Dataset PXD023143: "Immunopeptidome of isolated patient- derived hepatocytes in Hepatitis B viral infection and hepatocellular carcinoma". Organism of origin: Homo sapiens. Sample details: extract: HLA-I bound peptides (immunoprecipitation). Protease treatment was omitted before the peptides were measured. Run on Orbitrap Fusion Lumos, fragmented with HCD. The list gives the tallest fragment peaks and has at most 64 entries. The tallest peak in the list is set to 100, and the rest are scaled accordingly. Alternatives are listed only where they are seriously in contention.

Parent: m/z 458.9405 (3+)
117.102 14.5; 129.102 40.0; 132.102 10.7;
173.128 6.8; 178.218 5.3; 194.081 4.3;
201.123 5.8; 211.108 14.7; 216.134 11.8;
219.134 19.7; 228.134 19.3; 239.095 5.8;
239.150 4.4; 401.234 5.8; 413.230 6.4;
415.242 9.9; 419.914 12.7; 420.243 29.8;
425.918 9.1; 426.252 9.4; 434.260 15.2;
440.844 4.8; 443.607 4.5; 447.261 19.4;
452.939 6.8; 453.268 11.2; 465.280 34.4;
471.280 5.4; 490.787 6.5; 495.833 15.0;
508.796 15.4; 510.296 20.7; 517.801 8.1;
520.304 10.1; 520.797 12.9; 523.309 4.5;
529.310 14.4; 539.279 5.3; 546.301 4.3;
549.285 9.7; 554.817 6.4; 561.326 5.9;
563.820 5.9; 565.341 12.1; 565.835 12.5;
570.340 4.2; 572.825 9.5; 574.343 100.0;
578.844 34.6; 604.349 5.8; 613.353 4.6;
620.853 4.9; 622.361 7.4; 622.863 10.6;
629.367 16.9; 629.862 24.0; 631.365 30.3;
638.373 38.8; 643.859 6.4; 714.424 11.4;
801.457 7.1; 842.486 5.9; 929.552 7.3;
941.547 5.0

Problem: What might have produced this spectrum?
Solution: VQKSRKVDSKSL
Probability: 99%
Could also be: -

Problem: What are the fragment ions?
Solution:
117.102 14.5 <n/a>; 129.102 40.0 <n/a>; 132.102 10.7 <y1>;
173.128 6.8 <n/a>; 178.218 5.3 <n/a>; 194.081 4.3 <n/a>;
201.123 5.8 <y2-H2O>; 211.108 14.7 <b2-NH3>; 216.134 11.8 <internal KS>;
219.134 19.7 <y2>; 228.134 19.3 <b2>; 239.095 5.8 <n/a>;
239.150 4.4 <n/a>; 401.234 5.8 <n/a>; 413.230 6.4 <n/a>;
415.242 9.9 <n/a>; 419.914 12.7 <n/a>; 420.243 29.8 <n/a>;
425.918 9.1 <y11+++>; 426.252 9.4 <y11+++ 13C>; 434.260 15.2 <y4>;
440.844 4.8 <n/a>; 443.607 4.5 <n/a>; 447.261 19.4 <n/a>;
452.939 6.8 <precursor-H2O+++>; 453.268 11.2 <precursor-NH3+++>; 465.280 34.4 <n/a>;
471.280 5.4 <b8++>; 490.787 6.5 <n/a>; 495.833 15.0 <n/a>;
508.796 15.4 <n/a>; 510.296 20.7 <y9++>; 517.801 8.1 <n/a>;
520.304 10.1 <n/a>; 520.797 12.9 <n/a>; 523.309 4.5 <n/a>;
529.310 14.4 <n/a>; 539.279 5.3 <n/a>; 546.301 4.3 <n/a>;
549.285 9.7 <y5>; 554.817 6.4 <n/a>; 561.326 5.9 <n/a>;
563.820 5.9 <n/a>; 565.341 12.1 <y10-H2O++>; 565.835 12.5 <y10-NH3++>;
570.340 4.2 <n/a>; 572.825 9.5 <n/a>; 574.343 100.0 <y10++>;
578.844 34.6 <b10++>; 604.349 5.8 <n/a>; 613.353 4.6 <b11-H2O++>;
620.853 4.9 <n/a>; 622.361 7.4 <b11++>; 622.863 10.6 <b11++ 13C>;
629.367 16.9 <y11-H2O++>; 629.862 24.0 <y11-NH3++>; 631.365 30.3 <n/a>;
638.373 38.8 <y11++>; 643.859 6.4 <n/a>; 714.424 11.4 <n/a>;
801.457 7.1 <n/a>; 842.486 5.9 <n/a>; 929.552 7.3 <n/a>;
941.547 5.0 <b8>